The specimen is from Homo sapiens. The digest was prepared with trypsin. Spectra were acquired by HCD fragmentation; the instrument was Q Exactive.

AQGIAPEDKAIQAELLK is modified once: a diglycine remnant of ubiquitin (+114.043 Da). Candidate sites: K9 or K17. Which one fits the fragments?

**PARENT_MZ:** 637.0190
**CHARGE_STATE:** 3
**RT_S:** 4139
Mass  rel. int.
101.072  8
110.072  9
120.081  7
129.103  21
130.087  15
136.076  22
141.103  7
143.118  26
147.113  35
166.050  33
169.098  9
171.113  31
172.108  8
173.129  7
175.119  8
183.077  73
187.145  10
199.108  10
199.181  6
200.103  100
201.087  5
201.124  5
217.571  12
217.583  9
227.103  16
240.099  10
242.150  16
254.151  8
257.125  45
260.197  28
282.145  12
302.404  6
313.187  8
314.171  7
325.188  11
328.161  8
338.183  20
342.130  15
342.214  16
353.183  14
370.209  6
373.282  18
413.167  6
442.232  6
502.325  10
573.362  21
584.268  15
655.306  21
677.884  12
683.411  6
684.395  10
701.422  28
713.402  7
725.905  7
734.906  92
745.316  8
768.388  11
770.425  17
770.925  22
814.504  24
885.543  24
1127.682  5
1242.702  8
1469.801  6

The peptide is AQGIAPEDK[+114.0429]AIQAELLK, with the modification on K9. It is K9, and not K17, that fits y1 at 147.113, y2 at 260.197 and y6 at 701.422.

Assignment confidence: confident, 99%
Fragment ions:
m/z 101.072: immonium Q
m/z 129.103: y1-H2O
m/z 130.087: y1-NH3
m/z 141.103: internal-AP-CO
m/z 143.118: internal-GI-CO
m/z 147.113: y1
m/z 169.098: internal-AP
m/z 171.113: internal-GI
m/z 172.108: a2
m/z 183.077: b2-NH3
m/z 187.145: y3^2
m/z 199.108: internal-PE-CO
m/z 200.103: b2
m/z 201.087: internal-AE
m/z 227.103: internal-PE
m/z 240.099: b3-NH3
m/z 242.150: internal-IQ
m/z 257.125: b3
m/z 260.197: y2
m/z 313.187: internal-AIQ
m/z 314.171: internal-AEL
m/z 342.130: internal-PED
m/z 342.214: a4
m/z 353.183: b4-NH3
m/z 370.209: b4
m/z 373.282: y3
m/z 413.167: internal-APED
m/z 442.232: internal-IQAE
m/z 502.325: y4
m/z 573.362: y5
m/z 584.268: internal-PEDK[+114.0429]
m/z 655.306: internal-PEDK[+114.0429]A
m/z 683.411: y6-H2O
m/z 684.395: y6-NH3
m/z 701.422: y6
m/z 725.905: y12-H2O^2
m/z 734.906: y12^2
m/z 768.388: internal-PEDK[+114.0429]AI
m/z 770.425: y13^2
m/z 770.925: y13^2 isotope
m/z 814.504: y7
m/z 885.543: y8
m/z 1127.682: y9
m/z 1242.702: y10